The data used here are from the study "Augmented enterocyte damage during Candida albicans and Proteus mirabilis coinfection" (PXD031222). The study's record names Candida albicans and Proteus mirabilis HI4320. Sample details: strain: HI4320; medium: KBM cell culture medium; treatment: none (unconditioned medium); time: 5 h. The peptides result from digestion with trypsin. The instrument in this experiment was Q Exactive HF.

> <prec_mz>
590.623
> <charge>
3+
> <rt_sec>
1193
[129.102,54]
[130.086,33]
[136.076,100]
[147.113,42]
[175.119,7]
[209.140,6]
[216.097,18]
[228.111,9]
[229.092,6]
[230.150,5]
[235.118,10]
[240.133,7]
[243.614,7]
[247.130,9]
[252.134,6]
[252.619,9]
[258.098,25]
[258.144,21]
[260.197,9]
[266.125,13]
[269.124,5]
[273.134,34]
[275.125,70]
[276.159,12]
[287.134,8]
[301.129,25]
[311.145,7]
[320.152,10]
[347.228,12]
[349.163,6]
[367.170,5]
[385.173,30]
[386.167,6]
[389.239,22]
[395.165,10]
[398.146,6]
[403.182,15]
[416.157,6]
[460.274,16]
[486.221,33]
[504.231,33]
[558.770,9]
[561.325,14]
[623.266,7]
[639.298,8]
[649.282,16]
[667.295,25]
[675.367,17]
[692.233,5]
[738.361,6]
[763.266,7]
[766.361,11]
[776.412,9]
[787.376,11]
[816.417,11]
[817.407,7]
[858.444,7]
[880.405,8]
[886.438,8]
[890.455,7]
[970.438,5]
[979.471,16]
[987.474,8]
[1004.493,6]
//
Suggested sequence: HHQTYVNNTNTALEK, 0.99
PTMs: none
Explained intensity: 70%
Bond coverage: 13 of 14
Organism: Proteus mirabilis
Peak labels: 129.102 -> y1-18, 130.086 -> y1-17, 136.076 -> immonium Y, 147.113 -> y1, 216.097 -> internal NT, 229.092 -> internal NN, 243.614 -> b4-18^2, 247.130 -> a2, 252.619 -> b4^2, 258.144 -> y2-18, 266.125 -> internal HQ, 269.124 -> internal NTA-18, 275.125 -> b2, 276.159 -> y2, 287.134 -> internal NTA, 349.163 -> internal HQT-18, 367.170 -> internal HQT, 385.173 -> b3-18, 389.239 -> y3, 403.182 -> b3, 460.274 -> y4, 486.221 -> b4-18, 504.231 -> b4, 561.325 -> y5, 639.298 -> a5, 649.282 -> b5-18, 667.295 -> b5, 675.367 -> y6, 766.361 -> b6, 776.412 -> y7, 880.405 -> b7, 890.455 -> y8, 987.474 -> y9-17, 1004.493 -> y9
Probably mixed in: HYDEM(+15.99)AASLK (2+), giving 260.197 -> y2, 301.129 -> b2, 347.228 -> y3, 416.157 -> b3, 692.233 -> b5, 763.266 -> b6